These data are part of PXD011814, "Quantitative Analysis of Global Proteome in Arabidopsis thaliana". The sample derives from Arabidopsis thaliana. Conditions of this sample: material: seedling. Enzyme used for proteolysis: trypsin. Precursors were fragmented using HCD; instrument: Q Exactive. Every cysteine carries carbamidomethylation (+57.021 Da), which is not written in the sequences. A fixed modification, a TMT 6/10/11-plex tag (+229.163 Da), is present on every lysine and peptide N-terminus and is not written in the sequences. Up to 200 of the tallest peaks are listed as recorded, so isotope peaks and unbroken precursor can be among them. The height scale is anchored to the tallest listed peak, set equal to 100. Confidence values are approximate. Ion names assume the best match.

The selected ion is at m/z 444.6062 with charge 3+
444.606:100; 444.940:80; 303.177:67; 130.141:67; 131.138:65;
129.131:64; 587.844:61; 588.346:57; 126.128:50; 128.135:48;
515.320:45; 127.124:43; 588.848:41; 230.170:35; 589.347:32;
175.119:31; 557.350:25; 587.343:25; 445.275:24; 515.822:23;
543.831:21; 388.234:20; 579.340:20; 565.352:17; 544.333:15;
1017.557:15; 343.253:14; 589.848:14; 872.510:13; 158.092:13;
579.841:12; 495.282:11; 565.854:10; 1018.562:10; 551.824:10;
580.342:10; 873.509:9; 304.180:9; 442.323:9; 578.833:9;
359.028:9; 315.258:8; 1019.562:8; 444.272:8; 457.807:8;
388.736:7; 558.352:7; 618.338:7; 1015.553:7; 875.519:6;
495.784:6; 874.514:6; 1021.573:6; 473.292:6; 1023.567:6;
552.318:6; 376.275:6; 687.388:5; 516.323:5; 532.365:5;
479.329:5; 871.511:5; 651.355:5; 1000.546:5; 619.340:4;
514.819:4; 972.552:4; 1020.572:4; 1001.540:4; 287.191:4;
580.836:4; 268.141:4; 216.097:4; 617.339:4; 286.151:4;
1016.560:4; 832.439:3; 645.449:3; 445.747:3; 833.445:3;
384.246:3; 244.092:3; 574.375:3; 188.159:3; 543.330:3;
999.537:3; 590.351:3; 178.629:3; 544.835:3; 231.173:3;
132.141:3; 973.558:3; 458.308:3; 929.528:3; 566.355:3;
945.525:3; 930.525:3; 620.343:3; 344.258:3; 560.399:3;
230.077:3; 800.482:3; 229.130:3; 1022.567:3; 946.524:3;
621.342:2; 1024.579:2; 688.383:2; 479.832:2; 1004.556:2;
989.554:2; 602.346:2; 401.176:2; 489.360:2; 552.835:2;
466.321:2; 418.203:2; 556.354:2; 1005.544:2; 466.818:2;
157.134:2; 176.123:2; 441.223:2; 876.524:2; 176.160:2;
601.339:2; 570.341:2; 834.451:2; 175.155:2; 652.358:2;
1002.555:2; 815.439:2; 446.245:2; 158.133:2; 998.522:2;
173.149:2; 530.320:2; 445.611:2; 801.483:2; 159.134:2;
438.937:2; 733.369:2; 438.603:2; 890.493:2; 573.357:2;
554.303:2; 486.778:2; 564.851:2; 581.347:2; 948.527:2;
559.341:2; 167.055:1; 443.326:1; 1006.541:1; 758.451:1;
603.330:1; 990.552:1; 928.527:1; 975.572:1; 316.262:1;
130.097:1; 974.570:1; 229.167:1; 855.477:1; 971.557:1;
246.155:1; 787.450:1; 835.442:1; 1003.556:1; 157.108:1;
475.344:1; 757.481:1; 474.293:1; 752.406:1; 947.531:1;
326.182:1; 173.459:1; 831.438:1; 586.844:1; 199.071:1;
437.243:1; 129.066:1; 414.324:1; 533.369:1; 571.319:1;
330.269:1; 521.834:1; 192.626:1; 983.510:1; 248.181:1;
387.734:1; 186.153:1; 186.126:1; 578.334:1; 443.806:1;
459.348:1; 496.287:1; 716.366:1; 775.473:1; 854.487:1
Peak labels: 126.128 = tag reporter | 127.124 = tag reporter | 128.135 = tag reporter | 129.066 = int GA | 129.131 = tag reporter | 130.141 = tag reporter | 131.138 = tag reporter | 132.141 = tag reporter M+1 | 157.108 = y1-H2O | 158.092 = y1-NH3 | 175.119 = y1 | 176.123 = y1 M+1 | 229.130 = y2-NH3 | 230.170 = cleaved tag | 231.173 = cleaved tag M+1 | 244.092 = int DGA | 246.155 = y2 | 286.151 = y3-NH3 | 303.177 = y3 | 304.180 = y3 M+1 | 315.258 = a1 | 316.262 = a1 M+1 | 343.253 = b1 | 344.258 = b1 M+1 | 388.234 = y5++ | 388.736 = y5++ M+1 | 401.176 = y4-NH3 | 414.324 = a2 | 418.203 = y4 | 438.603 = precursor-H2O+++ | 438.937 = precursor-H2O+++ M+1 | 442.323 = b2 | 443.326 = b2 M+1 | 444.606 = precursor+++ | 444.940 = precursor+++ M+1 | 445.275 = precursor+++ M+2 | 445.611 = precursor+++ M+3 | 457.807 = b4++ | 458.308 = b4++ M+1 | 473.292 = int DK | 474.293 = int DK M+1 | 495.282 = y7++ | 495.784 = y7++ M+1 | 496.287 = y7++ M+2 | 515.320 = b5++ | 515.822 = b5++ M+1 | 516.323 = b5++ M+2 | 543.831 = b6++ | 544.333 = b6++ M+1 | 544.835 = b6++ M+2 | 557.350 = b3 | 558.352 = b3 M+1 | 570.341 = b7-H2O++ | 687.388 = int VDKD | 890.493 = y6 | 989.554 = y7 | 990.552 = y7 M+1
Sequences that fit: {"IVDKDGAR": "99%"}
Precursor error: -0.5 ppm | Cleavages seen: 7 of 7 | Residues whose order the peaks leave open: none
Looks chimeric with: GPPVTPLHER [z=3] - 384.246 = b2 | 441.223 = y3 | 554.303 = y4 | 651.355 = y5 | 752.406 = y6 | 948.527 = y8